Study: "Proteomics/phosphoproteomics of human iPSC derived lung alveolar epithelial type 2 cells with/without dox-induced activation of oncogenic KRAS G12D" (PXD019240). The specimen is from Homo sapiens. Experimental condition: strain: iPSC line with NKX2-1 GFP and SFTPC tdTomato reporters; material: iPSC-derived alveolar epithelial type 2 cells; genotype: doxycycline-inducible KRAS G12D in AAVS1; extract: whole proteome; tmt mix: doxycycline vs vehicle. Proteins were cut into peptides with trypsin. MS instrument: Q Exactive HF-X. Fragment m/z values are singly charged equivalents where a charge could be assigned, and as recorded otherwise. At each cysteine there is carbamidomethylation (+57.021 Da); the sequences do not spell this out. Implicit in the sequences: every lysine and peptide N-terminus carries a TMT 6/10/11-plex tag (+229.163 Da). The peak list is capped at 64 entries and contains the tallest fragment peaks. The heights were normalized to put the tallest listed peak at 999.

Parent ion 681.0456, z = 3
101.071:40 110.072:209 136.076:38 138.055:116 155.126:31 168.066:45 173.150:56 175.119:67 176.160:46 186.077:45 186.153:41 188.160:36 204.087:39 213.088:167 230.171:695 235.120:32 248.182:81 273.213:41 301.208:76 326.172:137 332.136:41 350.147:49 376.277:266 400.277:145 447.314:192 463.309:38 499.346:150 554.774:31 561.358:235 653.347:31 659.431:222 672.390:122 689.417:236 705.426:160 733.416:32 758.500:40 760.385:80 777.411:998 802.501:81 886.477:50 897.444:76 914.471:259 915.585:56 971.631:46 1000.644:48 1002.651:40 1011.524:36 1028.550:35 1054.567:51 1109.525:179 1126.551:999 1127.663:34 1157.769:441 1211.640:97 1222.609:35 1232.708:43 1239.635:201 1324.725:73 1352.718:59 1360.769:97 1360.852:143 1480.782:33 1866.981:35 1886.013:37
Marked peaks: imm. Q (101.071), imm. H (110.072), internal PD (213.088), tag ion (230.171), internal HP (235.120), internal PDL (326.172), internal DHP (350.147), y1 (376.277), y2 (447.314), b7-H2O 2+ (554.774), y3 (561.358), y4-NH3 (672.390), y4 (689.417), b4-NH3 (760.385), b4 (777.411), y5 (802.501), a5 (886.477), b5-NH3 (897.444), b5 (914.471), y6 (915.585), b6 (1011.524), b7-NH3 (1109.525), b7 (1126.551), y8 (1127.663), a8 (1211.640), b8-NH3 (1222.609), b8 (1239.635), a9 (1324.725), b9 (1352.718), b10 (1480.782)
Leading candidate: FREDHPDLIQNAK (secure)
PTMs: only the fixed ones
Elemental formula: C85[13C]8H147N23[15N]2O26
Monoisotopic mass: 2040.1158 Da
Precursor mass error: -0.4 ppm
Intensity explained: 69%
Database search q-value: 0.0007
Organism: Homo sapiens
Order taken from the database: F1-D4